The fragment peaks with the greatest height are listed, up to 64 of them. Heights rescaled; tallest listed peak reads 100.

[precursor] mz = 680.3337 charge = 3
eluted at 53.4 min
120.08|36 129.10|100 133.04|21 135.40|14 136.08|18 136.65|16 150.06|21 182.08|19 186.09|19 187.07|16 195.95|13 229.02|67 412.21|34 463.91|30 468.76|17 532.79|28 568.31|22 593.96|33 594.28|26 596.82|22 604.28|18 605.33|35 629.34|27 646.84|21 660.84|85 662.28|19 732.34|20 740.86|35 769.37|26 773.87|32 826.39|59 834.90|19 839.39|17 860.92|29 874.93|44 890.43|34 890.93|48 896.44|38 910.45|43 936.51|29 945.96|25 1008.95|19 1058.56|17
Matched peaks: 629.34 b5, 412.21 b6^2+ +H(cam), 936.51 b7 +I, 468.76 b7^2+, 532.79 b8^2+ +Q, 568.31 b9^2+ +A, 596.82 b10^2+ +G, 660.84 b11^2+ +Q, 740.86 b12^2+ +C(cam), 769.37 b13^2+ +G, 826.39 b14^2+ +N, 890.43 b15^2+ +Q, 945.96 y17-NH3^2+, 732.34 b12-NH3^2+, 133.04 C(cam) immonium, 890.93 b15^2+ M+1
Best hit: MREIVH(cam)IQAGQC(cam)GNQIGA - weak; MREIVH(cam)LQAGQC(cam)GNQIGA - weak
These differ only by I and L, which have the same mass.
Neutral mass: 2037.979 Da

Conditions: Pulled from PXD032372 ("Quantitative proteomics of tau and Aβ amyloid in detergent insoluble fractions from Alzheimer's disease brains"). The sample analysed here came from Homo sapiens. Sample details: material: frontal cortex; clinical group: Alzheimer's disease. Digestion protease: Lys-N. Acquisition: HCD on Orbitrap Eclipse.